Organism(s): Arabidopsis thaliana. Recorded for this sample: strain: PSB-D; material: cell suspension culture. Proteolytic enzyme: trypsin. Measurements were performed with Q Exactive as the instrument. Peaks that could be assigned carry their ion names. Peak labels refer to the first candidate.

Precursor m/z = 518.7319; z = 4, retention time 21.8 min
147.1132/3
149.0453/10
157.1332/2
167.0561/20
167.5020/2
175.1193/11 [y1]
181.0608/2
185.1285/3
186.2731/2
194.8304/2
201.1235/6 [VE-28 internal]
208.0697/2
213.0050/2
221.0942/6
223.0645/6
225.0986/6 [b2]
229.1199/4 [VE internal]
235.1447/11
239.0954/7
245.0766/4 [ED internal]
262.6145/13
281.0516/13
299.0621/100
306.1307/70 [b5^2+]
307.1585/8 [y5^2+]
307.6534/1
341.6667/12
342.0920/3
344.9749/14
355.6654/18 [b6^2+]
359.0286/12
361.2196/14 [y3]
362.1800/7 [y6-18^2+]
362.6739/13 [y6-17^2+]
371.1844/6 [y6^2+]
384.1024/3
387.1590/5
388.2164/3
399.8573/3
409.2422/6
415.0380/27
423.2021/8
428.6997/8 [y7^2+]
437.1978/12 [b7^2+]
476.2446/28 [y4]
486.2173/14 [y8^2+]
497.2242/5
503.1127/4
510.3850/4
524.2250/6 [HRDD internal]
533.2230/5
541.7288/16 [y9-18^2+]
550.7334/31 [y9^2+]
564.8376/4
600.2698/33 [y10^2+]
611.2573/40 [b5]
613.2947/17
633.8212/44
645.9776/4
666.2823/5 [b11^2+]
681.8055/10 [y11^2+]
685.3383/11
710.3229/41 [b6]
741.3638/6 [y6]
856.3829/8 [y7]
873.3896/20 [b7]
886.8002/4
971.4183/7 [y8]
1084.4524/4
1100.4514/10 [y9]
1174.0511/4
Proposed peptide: SHRDDVYVEDDQHDSVR (99%)
Modifications: none | Elemental formula: C84H126N28O34 | Matched intensity: 53% | Bonds covered: 12 of 16 | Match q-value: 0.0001 | Residues the ladder does not order: S1-H2, R3-D5, S15-V16